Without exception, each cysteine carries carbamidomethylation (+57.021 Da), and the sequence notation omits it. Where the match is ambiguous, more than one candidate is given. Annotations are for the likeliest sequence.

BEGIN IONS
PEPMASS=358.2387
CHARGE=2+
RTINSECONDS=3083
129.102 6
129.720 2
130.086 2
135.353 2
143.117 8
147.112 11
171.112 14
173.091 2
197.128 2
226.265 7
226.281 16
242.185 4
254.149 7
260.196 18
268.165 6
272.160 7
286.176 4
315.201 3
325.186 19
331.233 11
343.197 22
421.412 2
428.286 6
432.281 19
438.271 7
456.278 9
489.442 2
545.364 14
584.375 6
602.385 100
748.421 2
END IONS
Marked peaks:
* 147.112 = y1 +K
* 260.196 = y2 +L
* 331.233 = y3 +A
* 432.281 = y4 +T
* 545.364 = y5 +L
* 602.385 = y6 +G
* 171.112 = b2 +IG
* 456.278 = b5 +LTA
* 129.102 = y1-18
* 130.086 = y1-17
* 242.185 = y2-18
* 584.375 = y6-18
* 438.271 = b5-18
* 143.117 = a2
* 428.286 = a5
* 173.091 = int TA
* 254.149 = int GLT-18
* 268.165 = int LTA-18
* 272.160 = int GLT
* 286.176 = int LTA
* 343.197 = int GLTA
What it could be:
- IGLTALK (99%)
Modifications: none | Molecular formula: C33H62N8O9 | Calculated mass: 714.4640 Da | Precursor error: -1.6 ppm | Explained intensity: 83% | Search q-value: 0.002 | Stretches of unproven order: none

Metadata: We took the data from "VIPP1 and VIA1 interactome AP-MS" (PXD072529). Organisms in this study: Synechocystis sp. PCC 6803 and Chlamydomonas reinhardtii. The sample: extract: co-immunoprecipitation eluate, in-gel trypsin digest. The protease used was trypsin. Ion dissociation was performed by HCD.